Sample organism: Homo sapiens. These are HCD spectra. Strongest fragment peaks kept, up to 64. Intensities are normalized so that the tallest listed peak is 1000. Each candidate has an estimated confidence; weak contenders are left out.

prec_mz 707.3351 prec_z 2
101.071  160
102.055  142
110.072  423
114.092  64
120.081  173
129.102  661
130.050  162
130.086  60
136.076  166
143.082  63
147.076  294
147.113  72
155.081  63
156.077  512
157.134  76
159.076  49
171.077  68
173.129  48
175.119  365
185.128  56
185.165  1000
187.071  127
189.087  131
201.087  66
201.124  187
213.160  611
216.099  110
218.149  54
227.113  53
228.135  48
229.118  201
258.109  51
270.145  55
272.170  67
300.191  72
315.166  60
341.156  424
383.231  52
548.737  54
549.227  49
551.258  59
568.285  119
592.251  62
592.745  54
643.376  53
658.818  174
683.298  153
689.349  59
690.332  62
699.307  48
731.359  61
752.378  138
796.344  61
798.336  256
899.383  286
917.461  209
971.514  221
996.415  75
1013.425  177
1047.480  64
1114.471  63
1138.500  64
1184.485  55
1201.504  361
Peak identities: y1 +H at 156.077, y2 +A at 227.113, y4 +GG at 341.156, y6 +NI at 568.285, y8 +DD at 798.336, y9 +T at 899.383, y10 +N at 1013.425, y11 +T at 1114.471, y12 +S at 1201.504, b2 +VL at 213.160, b3 +S at 300.191, b7 at 731.359, y6-17 at 551.258, y11-18^2 at 548.737, y11-17^2 at 549.227, y12-17 at 1184.485, y12-18^2 at 592.251, y12-17^2 at 592.745, b4-18 at 383.231, a2 at 185.165, int. ST-18 at 171.077, int. LS-28 at 173.129, int. ST at 189.087, int. LS at 201.124, int. TN at 216.099, int. NI at 228.135, H immonium at 110.072
Potential peptides:
  VLSTNTDDNIGGAH 0.99
Elemental formula: C57H92N18O24
Theoretical neutral mass: 1412.6532 Da
Protein match: Heat shock 70 kDa protein 14 (HSPA14, Q0VDF9)
Protein's organism: Homo sapiens